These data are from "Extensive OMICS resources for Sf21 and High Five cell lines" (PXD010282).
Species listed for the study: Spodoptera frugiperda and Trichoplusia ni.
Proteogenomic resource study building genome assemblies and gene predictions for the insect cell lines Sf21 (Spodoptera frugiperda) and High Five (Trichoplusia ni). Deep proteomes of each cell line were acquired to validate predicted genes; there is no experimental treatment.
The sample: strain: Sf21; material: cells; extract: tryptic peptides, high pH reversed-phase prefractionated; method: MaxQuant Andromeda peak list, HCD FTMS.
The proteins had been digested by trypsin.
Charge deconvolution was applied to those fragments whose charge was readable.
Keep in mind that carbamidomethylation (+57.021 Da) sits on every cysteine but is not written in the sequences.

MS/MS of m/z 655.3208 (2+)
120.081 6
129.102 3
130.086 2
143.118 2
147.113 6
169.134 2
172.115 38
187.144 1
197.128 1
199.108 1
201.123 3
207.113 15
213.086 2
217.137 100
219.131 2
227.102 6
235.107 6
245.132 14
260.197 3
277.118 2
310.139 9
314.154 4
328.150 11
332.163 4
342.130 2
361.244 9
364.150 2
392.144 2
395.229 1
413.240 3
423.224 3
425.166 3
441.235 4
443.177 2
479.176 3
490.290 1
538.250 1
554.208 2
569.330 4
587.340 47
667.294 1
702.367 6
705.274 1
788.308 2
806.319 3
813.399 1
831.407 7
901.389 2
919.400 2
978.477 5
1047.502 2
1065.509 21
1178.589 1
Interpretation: MISFEDPETIK - high, 99%
Chemical formula: C58H92N12O20S | Theoretical neutral mass: 1308.6272 Da | Error: -0.1 ppm | Bond coverage: 10 of 10 | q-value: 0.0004 | Observed mass: 1308.627 Da | Order taken from the database: none
Marked peaks:
217.14: a2
587.34: y5
1065.51: y9
207.11: int SF-28
245.13: b2
328.15: int PET
310.14: int PET-18
361.24: y3
831.41: y7
120.08: F immonium
227.10: int PE
702.37: y6
235.11: int SF
147.11: y1
978.48: y8
332.16: b3
569.33: y5-18
314.15: b3-18
441.24: int PETI
260.20: y2
201.12: int IS
479.18: int SFED
129.10: y1-18
130.09: y1-17
392.14: int FED
364.15: int SFE
342.13: int EDP
443.18: int DPET
1047.50: y9-18
277.12: int FE
213.09: int DP
1178.59: y10
490.29: y4
813.40: y7-18
199.11: int PE-28